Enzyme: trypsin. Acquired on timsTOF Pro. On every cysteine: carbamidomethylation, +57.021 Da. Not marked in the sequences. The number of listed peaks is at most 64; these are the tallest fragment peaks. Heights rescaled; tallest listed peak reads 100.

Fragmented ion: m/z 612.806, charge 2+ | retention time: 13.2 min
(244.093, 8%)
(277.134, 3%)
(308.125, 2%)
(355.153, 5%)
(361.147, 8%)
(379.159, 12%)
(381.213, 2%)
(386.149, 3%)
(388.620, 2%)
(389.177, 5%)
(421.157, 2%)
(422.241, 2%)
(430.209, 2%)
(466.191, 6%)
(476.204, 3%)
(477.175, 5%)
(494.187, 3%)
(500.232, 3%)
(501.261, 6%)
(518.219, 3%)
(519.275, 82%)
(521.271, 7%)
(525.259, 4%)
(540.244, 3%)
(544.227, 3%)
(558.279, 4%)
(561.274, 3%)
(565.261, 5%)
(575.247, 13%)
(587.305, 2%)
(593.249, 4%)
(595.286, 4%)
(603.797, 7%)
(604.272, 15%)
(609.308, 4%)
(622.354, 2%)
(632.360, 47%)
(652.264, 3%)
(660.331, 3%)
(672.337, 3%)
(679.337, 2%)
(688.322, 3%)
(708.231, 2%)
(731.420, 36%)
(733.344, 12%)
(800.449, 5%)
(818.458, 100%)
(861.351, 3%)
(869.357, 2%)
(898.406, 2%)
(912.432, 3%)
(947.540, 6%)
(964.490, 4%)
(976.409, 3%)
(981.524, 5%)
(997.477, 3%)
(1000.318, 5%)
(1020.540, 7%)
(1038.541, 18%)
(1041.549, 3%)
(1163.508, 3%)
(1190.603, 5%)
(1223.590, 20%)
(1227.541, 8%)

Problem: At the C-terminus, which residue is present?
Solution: K, lysine.

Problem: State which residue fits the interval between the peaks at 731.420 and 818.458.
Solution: The gap amounts to 87.038; the matching residue is serine (S) at residue mass 87.032.

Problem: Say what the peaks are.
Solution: 519.275: y5; 632.360: y6 +I; 731.420: y7 +V; 818.458: y8 +S; 981.524: y9 +Y; 1038.541: y10 +G; 244.093: b3 +GEG; 494.187: b5 +YS; 593.249: b6 +V; 501.261: y5-H2O; 800.449: y8-H2O; 964.490: y9-NH3; 1020.540: y10-H2O; 575.247: b6-H2O; 688.322: b7-H2O; 466.191: a5; 565.261: a6; 603.797: prec-H2O++; 308.125: int(GYS)

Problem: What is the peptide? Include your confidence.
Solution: GEGYSVIPSSTK
Posterior probability: 0.99
Other contenders: none in contention

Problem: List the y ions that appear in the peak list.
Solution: y5, y6, y7, y8, y9 and y10.

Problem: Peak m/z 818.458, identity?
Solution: m/z 818.458 is y8: the last 8 residues (SVIPSSTK), charge 1+.